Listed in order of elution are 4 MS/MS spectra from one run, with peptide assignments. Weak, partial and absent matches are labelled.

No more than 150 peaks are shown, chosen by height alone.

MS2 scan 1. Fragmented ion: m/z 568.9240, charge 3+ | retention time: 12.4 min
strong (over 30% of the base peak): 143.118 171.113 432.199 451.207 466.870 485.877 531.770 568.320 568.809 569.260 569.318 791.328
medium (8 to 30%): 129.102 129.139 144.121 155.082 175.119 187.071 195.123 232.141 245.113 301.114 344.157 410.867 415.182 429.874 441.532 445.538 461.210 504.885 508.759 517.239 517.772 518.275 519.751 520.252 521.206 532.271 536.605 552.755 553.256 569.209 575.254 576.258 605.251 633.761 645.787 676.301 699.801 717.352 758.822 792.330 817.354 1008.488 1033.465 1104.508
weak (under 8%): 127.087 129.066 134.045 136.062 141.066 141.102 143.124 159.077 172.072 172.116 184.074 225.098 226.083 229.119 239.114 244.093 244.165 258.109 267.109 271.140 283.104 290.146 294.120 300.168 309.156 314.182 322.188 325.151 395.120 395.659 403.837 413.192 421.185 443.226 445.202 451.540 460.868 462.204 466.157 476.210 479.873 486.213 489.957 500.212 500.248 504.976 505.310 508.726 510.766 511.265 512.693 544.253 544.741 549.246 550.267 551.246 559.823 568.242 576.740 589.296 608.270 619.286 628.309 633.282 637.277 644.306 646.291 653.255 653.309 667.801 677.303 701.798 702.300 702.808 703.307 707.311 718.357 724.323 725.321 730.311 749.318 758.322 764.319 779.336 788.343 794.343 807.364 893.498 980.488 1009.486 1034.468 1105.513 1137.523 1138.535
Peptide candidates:
  AVEN(deam)GEAK(gg)DTNGNDR (moderate)
  AVENGEAK(gg)DTNGNDR isolated at M+1 (very weak)
Deamidation and a 13C precursor both add about 1 Da.
Fragment ions (best match): a2 at 143.118; a2+i at 144.121; b2 at 171.113; b2+i at 172.116; y1 at 175.119; int GEA at 258.109; y2 at 290.146; b4 at 415.182; int EAK(gg) at 443.226; y4 at 461.210; int GEAK(gg) at 500.248; y8-NH3(2+) at 508.726; y8(2+) at 517.239; y9(2+) at 552.755; y9(2+)+i at 553.256; y5 at 575.254; y5+i at 576.258; y10-H2O(2+) at 608.270; y11-NH3(2+) at 637.277; y11(2+) at 645.787; y11(2+)+i at 646.291; y6 at 676.301; y6+i at 677.303; y12(2+) at 703.307; y13-H2O(2+) at 758.822; y7 at 791.328; y7+i at 792.330; y14(2+) at 817.354; y8 at 1033.465; y8+i at 1034.468; y9 at 1104.508; y9+i at 1105.513

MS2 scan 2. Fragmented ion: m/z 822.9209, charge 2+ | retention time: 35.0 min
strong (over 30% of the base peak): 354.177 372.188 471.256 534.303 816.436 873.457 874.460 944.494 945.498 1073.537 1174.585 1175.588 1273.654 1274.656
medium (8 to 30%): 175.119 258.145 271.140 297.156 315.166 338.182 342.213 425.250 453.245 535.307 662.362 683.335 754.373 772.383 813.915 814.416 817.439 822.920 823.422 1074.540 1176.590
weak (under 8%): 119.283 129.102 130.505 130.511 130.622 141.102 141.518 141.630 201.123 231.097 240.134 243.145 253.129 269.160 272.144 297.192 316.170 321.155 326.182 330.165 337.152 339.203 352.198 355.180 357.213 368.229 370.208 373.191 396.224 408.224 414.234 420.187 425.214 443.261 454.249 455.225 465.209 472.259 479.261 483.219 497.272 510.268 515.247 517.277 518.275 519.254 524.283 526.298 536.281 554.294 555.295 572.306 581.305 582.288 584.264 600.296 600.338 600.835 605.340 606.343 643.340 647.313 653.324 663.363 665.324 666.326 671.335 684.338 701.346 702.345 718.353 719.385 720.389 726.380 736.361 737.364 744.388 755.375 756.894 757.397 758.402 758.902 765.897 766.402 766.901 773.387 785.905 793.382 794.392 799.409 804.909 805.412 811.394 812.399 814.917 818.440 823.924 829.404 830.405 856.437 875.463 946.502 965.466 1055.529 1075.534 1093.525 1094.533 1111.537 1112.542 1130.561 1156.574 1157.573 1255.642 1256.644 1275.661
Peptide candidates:
  EK(gg)VTEAGPGGAPVYR (very strong)
Mods: a diglycine remnant of ubiquitin on K2; Elemental formula: C71H113N21O24; Explained intensity: 82%; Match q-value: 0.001
Fragment ions: y1 at 175.119; int VT at 201.123; int TE at 231.097; y2-NH3 at 321.155; int VTE at 330.165; y2 at 338.182; int K(gg)V at 342.213; b2-H2O at 354.177; b2-H2O+i at 355.180; b2 at 372.188; b2+i at 373.191; a3 at 443.261; b3-H2O at 453.245; b3-H2O+i at 454.249; b3 at 471.256; b3+i at 472.259; int PGGAPV at 479.261; y4-NH3 at 517.277; y4 at 534.303; y4+i at 535.307; b4-H2O at 554.294; b4-H2O+i at 555.295; b4 at 572.306; y5 at 605.340; y5+i at 606.343; y6 at 662.362; y6+i at 663.363; b5-H2O at 683.335; b5-H2O+i at 684.338; b5 at 701.346; b5+i at 702.345; y7 at 719.385; y7+i at 720.389; a6 at 744.388; b6-H2O at 754.373; b6-H2O+i at 755.375; b6 at 772.383; b6+i at 773.387; y8-NH3 at 799.409; b7-H2O at 811.394; b7-H2O+i at 812.399; precursor-H2O(2+) at 813.915; precursor-H2O(2+)+i at 814.416; precursor-H2O(2+)+2i at 814.917; y8 at 816.436; y8+i at 817.439; y8+2i at 818.440; precursor(2+) at 822.920; precursor(2+)+i at 823.422; precursor(2+)+2i at 823.924; b7 at 829.404; b7+i at 830.405; y9-NH3 at 856.437; y9 at 873.457; y9+i at 874.460; y9+2i at 875.463; y10 at 944.494; y10+i at 945.498; y10+2i at 946.502; b9-H2O at 965.466; y11-H2O at 1055.529; y11 at 1073.537; y11+i at 1074.540; y11+2i at 1075.534; b11-H2O at 1093.525; b11-H2O+i at 1094.533; b11 at 1111.537; b11+i at 1112.542; y12-H2O at 1156.574; y12-H2O+i at 1157.573; y12 at 1174.585; y12+i at 1175.588; y12+2i at 1176.590; y13-H2O at 1255.642; y13-H2O+i at 1256.644; y13 at 1273.654; y13+i at 1274.656; y13+2i at 1275.661

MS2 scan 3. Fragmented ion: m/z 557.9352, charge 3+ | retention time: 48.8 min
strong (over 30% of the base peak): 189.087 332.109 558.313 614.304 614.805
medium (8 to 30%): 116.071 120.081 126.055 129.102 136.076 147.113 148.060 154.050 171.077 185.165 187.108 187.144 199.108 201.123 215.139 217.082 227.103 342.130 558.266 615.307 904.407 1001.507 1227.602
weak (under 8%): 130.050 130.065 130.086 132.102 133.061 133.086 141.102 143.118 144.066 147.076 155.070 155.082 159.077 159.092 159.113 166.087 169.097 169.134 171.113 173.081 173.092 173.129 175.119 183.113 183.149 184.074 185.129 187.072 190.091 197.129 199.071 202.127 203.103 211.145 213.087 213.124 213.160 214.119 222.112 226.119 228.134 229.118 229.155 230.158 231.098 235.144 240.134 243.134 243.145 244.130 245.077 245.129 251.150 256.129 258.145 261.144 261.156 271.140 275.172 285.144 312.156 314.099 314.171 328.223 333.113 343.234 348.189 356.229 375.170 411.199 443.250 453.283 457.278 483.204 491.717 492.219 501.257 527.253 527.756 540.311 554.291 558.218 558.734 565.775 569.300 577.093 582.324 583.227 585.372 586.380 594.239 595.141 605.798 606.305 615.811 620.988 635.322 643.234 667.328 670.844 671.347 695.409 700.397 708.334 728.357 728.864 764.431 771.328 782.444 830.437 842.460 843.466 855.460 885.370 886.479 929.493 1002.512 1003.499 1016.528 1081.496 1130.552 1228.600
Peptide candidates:
  SEDIPEDWDKNPVK (very strong)
Mods: none; Elemental formula: C73H110N18O27; Explained intensity: 41%; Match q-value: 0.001
Fragment ions: y1-H2O at 129.102; y1-NH3 at 130.086; y1 at 147.113; imm. W at 159.092; a2 at 189.087; a2+i at 190.091; b2-H2O at 199.071; b2 at 217.082; y2-NH3 at 229.155; y2-NH3+i at 230.158; b3-H2O at 314.099; b3 at 332.109; b3+i at 333.113; int PED at 342.130; y3 at 343.234; y4 at 457.278; y8(2+) at 501.257; y9(2+) at 565.775; y5 at 585.372; y5+i at 586.380; y10(2+) at 614.304; y10(2+)+i at 614.805; y10(2+)+2i at 615.307; y10(2+)+3i at 615.811; int PEDWD at 643.234; y11(2+) at 670.844; y11(2+)+i at 671.347; y6 at 700.397; y12(2+) at 728.357; y12(2+)+i at 728.864; int PEDWDK at 771.328; y7 at 886.479; y8 at 1001.507; y8+i at 1002.512; y9 at 1130.552; y10 at 1227.602; y10+i at 1228.600

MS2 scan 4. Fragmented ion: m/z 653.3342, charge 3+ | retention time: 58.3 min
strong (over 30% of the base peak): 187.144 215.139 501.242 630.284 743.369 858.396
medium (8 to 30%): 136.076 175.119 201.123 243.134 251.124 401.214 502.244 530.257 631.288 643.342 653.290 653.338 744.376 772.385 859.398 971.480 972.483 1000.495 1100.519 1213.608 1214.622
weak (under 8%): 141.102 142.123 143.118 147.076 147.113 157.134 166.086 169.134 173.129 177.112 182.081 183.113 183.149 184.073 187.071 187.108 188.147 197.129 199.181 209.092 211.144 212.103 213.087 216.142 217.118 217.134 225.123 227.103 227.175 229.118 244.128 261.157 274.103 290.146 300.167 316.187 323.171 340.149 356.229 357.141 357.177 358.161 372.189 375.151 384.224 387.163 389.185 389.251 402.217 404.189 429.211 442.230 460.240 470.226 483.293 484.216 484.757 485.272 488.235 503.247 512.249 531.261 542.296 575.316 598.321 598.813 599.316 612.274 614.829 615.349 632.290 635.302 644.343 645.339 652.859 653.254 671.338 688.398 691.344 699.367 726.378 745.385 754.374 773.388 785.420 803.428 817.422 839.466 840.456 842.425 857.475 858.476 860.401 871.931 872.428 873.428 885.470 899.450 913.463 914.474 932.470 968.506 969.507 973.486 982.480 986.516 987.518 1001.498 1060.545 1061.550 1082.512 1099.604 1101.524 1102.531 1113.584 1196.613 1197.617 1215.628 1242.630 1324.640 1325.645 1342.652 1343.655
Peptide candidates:
  TLTGK(gg)EIELDIEPNDR isolated at M+1 (very strong)
Mods: a diglycine remnant of ubiquitin on K5; Elemental formula: C82H137N23O32; Explained intensity: 74%
Fragment ions: y1 at 175.119; a2 at 187.144; a2+i at 188.147; b2-H2O at 197.129; int LD-CO at 201.123; int EP-H2O at 209.092; int PN at 212.103; b2 at 215.139; b2+i at 216.142; int EI-H2O at 225.123; int EP at 227.103; int LD at 229.118; int EI at 243.134; y4(2+) at 251.124; y2 at 290.146; int GK(gg) at 300.167; b3 at 316.187; int ELD-H2O at 340.149; int ELD at 358.161; y6(2+) at 372.189; y3-NH3 at 387.163; int TGK(gg) at 401.214; int TGK(gg)+i at 402.217; y3 at 404.189; int GK(gg)E at 429.211; y4-NH3 at 484.216; b8-H2O(2+) at 484.757; int K(gg)EI at 485.272; y4 at 501.242; y4+i at 502.244; y4+2i at 503.247; int TGK(gg)E at 530.257; int TGK(gg)E+i at 531.261; int GK(gg)EI at 542.296; b5-NH3 at 598.321; b10-H2O(2+) at 598.813; b10-H2O(2+)+i at 599.316; y5-H2O at 612.274; b5 at 615.349; y5 at 630.284; y5+i at 631.288; y5+2i at 632.290; b6-H2O at 726.378; y6 at 743.369; y6+i at 744.376; y6+2i at 745.385; b7-H2O at 839.466; b7 at 857.475; y7 at 858.396; b7+i at 858.476; y7+i at 859.398; y7+2i at 860.401; y14(2+) at 871.931; y14(2+)+i at 872.428; b8-H2O at 968.506; b8-H2O+i at 969.507; y8 at 971.480; y8+i at 972.483; y8+2i at 973.486; b8 at 986.516; b8+i at 987.518; y9-H2O at 1082.512; b9 at 1099.604; y9 at 1100.519; y9+i at 1101.524; y9+2i at 1102.531; b10-H2O at 1196.613; b10-H2O+i at 1197.617; y10 at 1213.608; b10 at 1214.622; b10+i at 1215.628; y11-H2O at 1324.640; y11-H2O+i at 1325.645; y11 at 1342.652; y11+i at 1343.655

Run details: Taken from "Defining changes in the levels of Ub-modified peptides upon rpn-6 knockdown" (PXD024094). The analysed material came from Caenorhabditis elegans. Sample conditions: material: whole worms; genotype: wild type; time: day 5 of adulthood; extract: diGly (K-ε-GG) peptide enrichment; treatment: rpn-6 RNAi. The digesting enzyme was trypsin. These are HCD spectra acquired on Q Exactive HF.